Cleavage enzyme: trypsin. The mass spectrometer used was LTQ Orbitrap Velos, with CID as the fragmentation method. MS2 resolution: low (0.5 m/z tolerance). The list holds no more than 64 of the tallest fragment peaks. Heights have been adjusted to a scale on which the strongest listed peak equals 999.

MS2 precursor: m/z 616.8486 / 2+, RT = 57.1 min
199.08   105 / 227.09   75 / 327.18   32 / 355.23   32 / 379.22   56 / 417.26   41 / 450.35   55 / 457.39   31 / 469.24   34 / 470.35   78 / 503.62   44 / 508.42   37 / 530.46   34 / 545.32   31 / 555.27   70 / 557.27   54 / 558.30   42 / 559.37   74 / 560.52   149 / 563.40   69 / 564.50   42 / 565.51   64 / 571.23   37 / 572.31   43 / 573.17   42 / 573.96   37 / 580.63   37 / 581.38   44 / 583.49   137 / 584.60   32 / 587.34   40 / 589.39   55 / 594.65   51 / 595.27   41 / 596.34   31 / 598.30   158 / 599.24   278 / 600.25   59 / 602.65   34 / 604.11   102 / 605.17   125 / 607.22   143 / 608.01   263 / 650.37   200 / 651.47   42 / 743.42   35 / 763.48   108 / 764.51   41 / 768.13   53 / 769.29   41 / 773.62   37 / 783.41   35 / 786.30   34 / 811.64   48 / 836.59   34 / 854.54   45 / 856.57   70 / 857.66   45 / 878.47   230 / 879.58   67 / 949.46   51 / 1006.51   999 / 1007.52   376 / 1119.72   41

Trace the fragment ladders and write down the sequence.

The precursor is at m/z 616.8486, its charge is 2+, and its neutral mass is 1231.683 Da.

The y ions, taken from the C-terminus, build up from water plus a proton (19.018):
y 379.22: +360.20 = residues not identified by this step
y 450.35: +71.13 = A
y 563.40: +113.05 = L/I
y 650.37: +86.97 = S
y 763.48: +113.11 = L/I
y 878.47: +114.99 = D
y 949.46: +70.99 = A
y 1006.51: +57.05 = G
y 1119.72: +113.21 = L/I
Interval from the last y ion to the full peptide (MH+): 112.97 = L/I

b fragments, read from the N-terminus, starting with one proton (1.007):
b 355.23: +354.22 = residues not identified by this step
b 470.35: +115.12 = D
b 583.49: +113.14 = L/I
b 783.41: +199.92 = a gap that fits A + E, or C + P, or L/I + S, or T + V (order open)
b 854.54: +71.13 = A
Spacing between the final b ion and MH+ minus water: 360.14 = residues not identified by this step

So far the sequence reads LLGADLSLA[360.20 Da], with masses in place of the unread parts. Each L may be isoleucine.

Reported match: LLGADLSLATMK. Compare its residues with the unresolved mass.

TMK weighs 360.183, for the gap of 360.20.
The whole peptide comes to 1231.685 Da, against 1231.683 measured.

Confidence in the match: 99%
Ions assigned: 379.22 [y3+], 450.35 [y4+], 563.40 [y5+], 650.37 [y6+], 763.48 [y7+], 878.47 [y8+], 949.46 [y9+], 1006.51 [y10+], 1119.72 [y11+], 560.52 [y11++], 355.23 [b4+], 470.35 [b5+], 583.49 [b6+], 783.41 [b8+], 854.54 [b9+], 545.32 [y5-H2O+], 836.59 [b9-H2O+], 199.08 [a2+], 327.18 [a4+], 608.01 [precursor-H2O++], 584.60 [b6+ 13C], 651.47 [y6+ 13C], 764.51 [y7+ 13C], 879.58 [y8+ 13C], 1007.52 [y10+ 13C]